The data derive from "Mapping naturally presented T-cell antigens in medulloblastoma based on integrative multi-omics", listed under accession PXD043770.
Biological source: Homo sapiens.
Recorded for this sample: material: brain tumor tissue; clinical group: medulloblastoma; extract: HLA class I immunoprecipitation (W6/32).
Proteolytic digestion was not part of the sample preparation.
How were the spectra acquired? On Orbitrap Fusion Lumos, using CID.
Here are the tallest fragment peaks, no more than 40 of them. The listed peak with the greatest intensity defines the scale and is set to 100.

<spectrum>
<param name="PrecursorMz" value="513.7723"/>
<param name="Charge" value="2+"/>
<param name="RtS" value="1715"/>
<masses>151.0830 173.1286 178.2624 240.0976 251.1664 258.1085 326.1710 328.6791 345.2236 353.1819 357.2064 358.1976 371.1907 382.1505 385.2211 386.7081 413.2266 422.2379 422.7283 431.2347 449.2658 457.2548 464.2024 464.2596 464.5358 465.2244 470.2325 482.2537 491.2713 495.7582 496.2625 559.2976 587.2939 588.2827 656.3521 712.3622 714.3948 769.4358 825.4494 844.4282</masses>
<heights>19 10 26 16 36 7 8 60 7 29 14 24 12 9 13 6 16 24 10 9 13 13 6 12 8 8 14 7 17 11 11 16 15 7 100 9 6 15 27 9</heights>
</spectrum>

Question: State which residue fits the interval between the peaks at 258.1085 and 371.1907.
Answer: Peak-to-peak difference 113.0822; matches leucine or isoleucine (L/I), residue mass 113.0841.

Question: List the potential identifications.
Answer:
  QEIPHKGAF (very high, 99%)

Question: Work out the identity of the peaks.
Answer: 422.2379 (y4) | 559.2976 (y5) | 656.3521 (y6) | 328.6791 (y6++) | 769.4358 (y7) | 385.2211 (y7++) | 258.1085 (b2) | 371.1907 (b3) | 431.2347 (b8++) | 240.0976 (b2-H2O) | 353.1819 (b3-H2O) | 587.2939 (b5-H2O) | 588.2827 (b5-NH3) | 358.1976 (b6-H2O++) | 386.7081 (b7-H2O++) | 844.4282 (b8-NH3) | 491.2713 (PHKGA internal)